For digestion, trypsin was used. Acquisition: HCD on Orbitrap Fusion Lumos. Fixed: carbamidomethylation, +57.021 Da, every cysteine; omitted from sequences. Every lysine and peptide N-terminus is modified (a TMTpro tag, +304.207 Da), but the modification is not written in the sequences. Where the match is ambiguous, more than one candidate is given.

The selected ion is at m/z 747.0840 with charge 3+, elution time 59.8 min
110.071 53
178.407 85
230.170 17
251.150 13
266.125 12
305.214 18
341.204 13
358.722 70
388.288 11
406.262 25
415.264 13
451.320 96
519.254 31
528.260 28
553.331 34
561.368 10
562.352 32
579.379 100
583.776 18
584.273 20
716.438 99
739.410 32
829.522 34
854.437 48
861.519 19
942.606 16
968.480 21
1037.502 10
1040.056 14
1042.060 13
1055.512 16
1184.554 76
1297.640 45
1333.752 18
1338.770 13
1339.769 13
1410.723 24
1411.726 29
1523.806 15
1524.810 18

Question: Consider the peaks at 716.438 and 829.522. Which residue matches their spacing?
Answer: They sit 113.084 apart, and that matches leucine or isoleucine (L/I) (residue mass 113.084).

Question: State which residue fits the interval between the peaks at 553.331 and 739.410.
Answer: The observed gap, 186.079, agrees with the residue mass of tryptophan (W), 186.079.

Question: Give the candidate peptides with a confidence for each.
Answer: TFWDNSELLLHQK
Confidence: 0.99

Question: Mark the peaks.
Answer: 451.320 -> y1, 579.379 -> y2, 716.438 -> y3, 358.722 -> y3^2, 829.522 -> y4, 415.264 -> y4^2, 942.606 -> y5, 406.262 -> b1, 553.331 -> b2, 739.410 -> b3, 854.437 -> b4, 968.480 -> b5, 1055.512 -> b6, 1184.554 -> b7, 1297.640 -> b8, 1410.723 -> b9, 1523.806 -> b10, 561.368 -> y2-H2O, 562.352 -> y2-NH3, 1037.502 -> b6-H2O, 251.150 -> internal LH, 266.125 -> internal HQ, 110.071 -> Imm-H, 305.214 -> cleaved tag, 1411.726 -> b9 isotope, 1524.810 -> b10 isotope

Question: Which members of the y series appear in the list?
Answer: y1, y2, y3, y4 and y5.

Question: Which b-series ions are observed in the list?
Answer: b1, b2, b3, b4, b5, b6, b7, b8, b9 and b10.

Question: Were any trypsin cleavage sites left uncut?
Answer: There are none.